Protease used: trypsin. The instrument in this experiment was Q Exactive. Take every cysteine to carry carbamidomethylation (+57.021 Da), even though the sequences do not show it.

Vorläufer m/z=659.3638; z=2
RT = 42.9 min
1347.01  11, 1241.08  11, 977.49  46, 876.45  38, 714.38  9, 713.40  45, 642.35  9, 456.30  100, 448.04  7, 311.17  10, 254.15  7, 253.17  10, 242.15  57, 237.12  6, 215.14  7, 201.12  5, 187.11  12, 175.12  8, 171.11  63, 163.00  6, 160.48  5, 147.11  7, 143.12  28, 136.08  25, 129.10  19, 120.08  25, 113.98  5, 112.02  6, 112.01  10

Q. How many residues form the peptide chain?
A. Its length is 13 residues.

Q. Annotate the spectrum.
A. 187.11 y2; 456.30 y4; 642.35 y6; 713.40 y7; 876.45 y8; 977.49 y9; 171.11 b2; 242.15 b3; 143.12 a2; 201.12 internal VT; 136.08 immonium Y

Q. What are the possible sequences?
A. LGAVTYAADIRPA (99%)

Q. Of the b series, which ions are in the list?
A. b2 and b3.

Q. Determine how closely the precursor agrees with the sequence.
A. Referenced to the computed m/z of 659.3617, the error is +3.2 ppm.

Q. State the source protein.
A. proton-translocating NAD(P)(+) transhydrogenase (TPE_1738, S5ZNP3, Treponema pedis), residues 188 to 200.